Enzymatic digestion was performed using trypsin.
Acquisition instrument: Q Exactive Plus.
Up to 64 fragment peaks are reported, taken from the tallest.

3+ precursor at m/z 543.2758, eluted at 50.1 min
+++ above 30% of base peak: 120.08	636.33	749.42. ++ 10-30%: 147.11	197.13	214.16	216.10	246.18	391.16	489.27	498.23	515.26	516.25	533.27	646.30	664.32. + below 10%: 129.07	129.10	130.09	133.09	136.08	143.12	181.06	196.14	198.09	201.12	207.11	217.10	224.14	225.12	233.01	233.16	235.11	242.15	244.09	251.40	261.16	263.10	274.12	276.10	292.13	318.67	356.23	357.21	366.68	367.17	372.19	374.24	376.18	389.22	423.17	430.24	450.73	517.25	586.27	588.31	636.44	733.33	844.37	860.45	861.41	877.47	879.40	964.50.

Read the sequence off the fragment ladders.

The neutral mass is 1626.806 Da for the 3+ precursor at m/z 543.2758.

Take water plus a proton (19.018) as the start and read the y series from the C-terminus:
y1 147.11: +128.09 = K
y2 246.18: +99.07 = V
y3 374.24: +128.06 = Q
y4 489.27: +115.03 = D
y5 636.33: +147.06 = F
y6 749.42: +113.09 = L/I
y7 877.47: +128.05 = Q
y8 964.50: +87.03 = S
Step from the final y ion to the whole peptide (MH+): 663.31 = a gap, not read here

b-ion ladder, read starting at the N-terminus, from a single proton (1.007):
b2 242.15: +241.14 = a gap that could be L/I + Q
b3 389.22: +147.07 = F
b5 533.27: +144.05 = a gap that could be G + S
b6 664.32: +131.05 = M
b8 879.40: +215.08 = a gap that could be N + T, or Q + S

From these steps alone: [241.14]F[144.05]MSQLFDQVK. Leu and Ile weigh the same, so both are written L.

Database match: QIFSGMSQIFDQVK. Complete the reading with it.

Gap 241.14 -> QI (241.143)
Gap 144.05 -> SG (144.053)
Calculated mass 1626.808 Da; observed 1626.806 Da.

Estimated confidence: 0.99
Ions assigned:
y1	147.11
y2	246.18
y3	374.24
y4	489.27
y5	636.33
y5 2+	318.67
y6	749.42
y7	877.47
y8	964.50
b2	242.15
b3	389.22
b5	533.27
b6	664.32
b8	879.40
y1-H2O	129.10
y1-NH3	130.09
y3-H2O	356.23
y3-NH3	357.21
y7-NH3	860.45
y7-H2O 2+	430.24
b2-H2O	224.14
b2-NH3	225.12
b3-NH3	372.19
b5-H2O	515.26
b6-H2O	646.30
b7-H2O	733.33
a2	214.16
internal SQ-H2O	198.09
internal FS-CO	207.11
internal SQ	216.10
internal FS-H2O	217.10
internal IF-CO	233.16
internal FS	235.11
internal DQ	244.09
internal IF	261.16
internal FD	263.10
internal FSG-H2O	274.12
internal SGM	276.10
internal FSG	292.13
internal IFD	376.18
internal FDQ	391.16
internal FSGM	423.17
imm. F	120.08